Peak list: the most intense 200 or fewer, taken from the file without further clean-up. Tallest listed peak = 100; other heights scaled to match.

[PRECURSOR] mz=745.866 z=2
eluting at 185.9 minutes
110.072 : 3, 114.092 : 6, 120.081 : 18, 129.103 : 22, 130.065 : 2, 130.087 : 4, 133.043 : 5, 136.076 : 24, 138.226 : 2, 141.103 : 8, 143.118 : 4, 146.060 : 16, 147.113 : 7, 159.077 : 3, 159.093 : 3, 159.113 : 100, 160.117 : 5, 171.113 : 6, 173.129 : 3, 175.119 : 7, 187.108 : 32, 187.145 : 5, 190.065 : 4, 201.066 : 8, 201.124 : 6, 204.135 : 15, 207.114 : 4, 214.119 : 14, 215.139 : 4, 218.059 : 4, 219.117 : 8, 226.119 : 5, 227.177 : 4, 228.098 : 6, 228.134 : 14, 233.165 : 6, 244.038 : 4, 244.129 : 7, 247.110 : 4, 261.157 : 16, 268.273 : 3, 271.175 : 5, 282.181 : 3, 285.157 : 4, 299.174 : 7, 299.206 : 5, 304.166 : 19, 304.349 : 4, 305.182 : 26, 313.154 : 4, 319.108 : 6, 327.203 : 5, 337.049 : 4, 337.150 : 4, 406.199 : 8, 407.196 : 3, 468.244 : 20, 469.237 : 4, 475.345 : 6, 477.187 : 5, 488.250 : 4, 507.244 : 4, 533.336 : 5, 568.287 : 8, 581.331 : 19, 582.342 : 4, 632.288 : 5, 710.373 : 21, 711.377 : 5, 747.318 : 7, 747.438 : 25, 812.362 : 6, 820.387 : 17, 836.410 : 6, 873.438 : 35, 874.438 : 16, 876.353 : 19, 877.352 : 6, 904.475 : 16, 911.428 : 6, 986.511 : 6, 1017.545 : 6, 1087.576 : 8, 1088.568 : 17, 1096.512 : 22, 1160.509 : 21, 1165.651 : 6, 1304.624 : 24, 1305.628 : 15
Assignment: SVGC[Carbamidomethyl]TLYELYTGK, 99%
Mods: carbamidomethylation on C4
Chemical formula: C66H103N15O22S
Calculated mass: 1489.7123 Da
Residues the ladder does not order: S1-V2, T5-L6
Peak annotations: 129.103 is y1-H2O, 130.087 is y1-NH3, 133.043 is immonium C(cam), 136.076 is immonium Y, 147.113 is y1, 159.077 is int TG, 159.113 is a2, 160.117 is a2 isotope, 187.108 is b2, 187.145 is int TL-CO, 190.065 is int GC[Carbamidomethyl]-CO, 204.135 is y2, 215.139 is int TL, 218.059 is int GC[Carbamidomethyl], 226.119 is b3-H2O, 244.129 is b3, 305.182 is y3, 319.108 is int GC[Carbamidomethyl]T, 406.199 is int LYE, 468.244 is y4, 507.244 is int TLYE, 581.331 is y5, 710.373 is y6, 711.377 is y6 isotope, 873.438 is y7, 874.438 is y7 isotope, 1087.576 is y9, 1304.624 is y11, 1305.628 is y11 isotope

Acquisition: Species sampled: Homo sapiens. The sample: strain: HEK293T; material: cells; method: Q Exactive, data-dependent MS/MS. Peptide fragmentation: HCD.